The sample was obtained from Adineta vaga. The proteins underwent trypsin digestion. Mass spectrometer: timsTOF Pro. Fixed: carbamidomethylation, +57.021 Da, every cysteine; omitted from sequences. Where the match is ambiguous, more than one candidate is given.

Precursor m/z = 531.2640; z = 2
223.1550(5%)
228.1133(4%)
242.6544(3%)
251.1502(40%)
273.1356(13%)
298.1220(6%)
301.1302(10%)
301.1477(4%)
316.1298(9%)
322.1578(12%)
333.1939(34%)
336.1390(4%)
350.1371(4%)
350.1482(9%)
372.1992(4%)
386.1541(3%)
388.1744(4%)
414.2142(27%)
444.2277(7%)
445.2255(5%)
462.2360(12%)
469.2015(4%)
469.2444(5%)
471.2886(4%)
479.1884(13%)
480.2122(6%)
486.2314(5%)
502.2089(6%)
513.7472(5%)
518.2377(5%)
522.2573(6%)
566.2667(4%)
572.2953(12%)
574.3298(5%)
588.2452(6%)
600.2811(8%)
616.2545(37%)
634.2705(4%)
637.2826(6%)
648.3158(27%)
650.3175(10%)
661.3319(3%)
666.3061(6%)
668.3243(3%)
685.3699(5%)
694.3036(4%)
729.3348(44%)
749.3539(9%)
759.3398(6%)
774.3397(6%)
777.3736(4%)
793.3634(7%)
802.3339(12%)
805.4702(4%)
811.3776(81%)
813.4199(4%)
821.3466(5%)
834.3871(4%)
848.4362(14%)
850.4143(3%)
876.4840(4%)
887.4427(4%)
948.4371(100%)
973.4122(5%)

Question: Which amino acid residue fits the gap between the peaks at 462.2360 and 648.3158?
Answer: A gap of 186.0798 fits tryptophan (W), residue mass 186.0793.

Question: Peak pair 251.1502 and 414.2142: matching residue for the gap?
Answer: They sit 163.0640 apart, and that matches tyrosine (Y) (residue mass 163.0633).

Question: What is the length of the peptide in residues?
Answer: Residue count: 7.

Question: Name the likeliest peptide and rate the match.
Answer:
1. LHYWEWK (near certain)

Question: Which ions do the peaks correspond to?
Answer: y2 333.19; y3 462.24; y4 648.32; y5 811.38; y6 948.44; b2 251.15; b3 414.21; b5 729.33; y3-H2O 444.23; y5-H2O 793.36; a2 223.16; p-H2O 2+ 522.26; internal HY-CO 273.14; internal HY 301.13; internal WE 316.13; internal YW-CO 322.16; internal YW 350.15; internal WEW 502.21; internal HYWE 616.25

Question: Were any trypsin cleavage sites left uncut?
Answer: It has none.

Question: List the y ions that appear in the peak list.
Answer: y2, y3, y4, y5 and y6.

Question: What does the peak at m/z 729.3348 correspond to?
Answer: Ion: b5. m/z: 729.3348. Corresponds to the first 5 residues (LHYWE), charge 1+.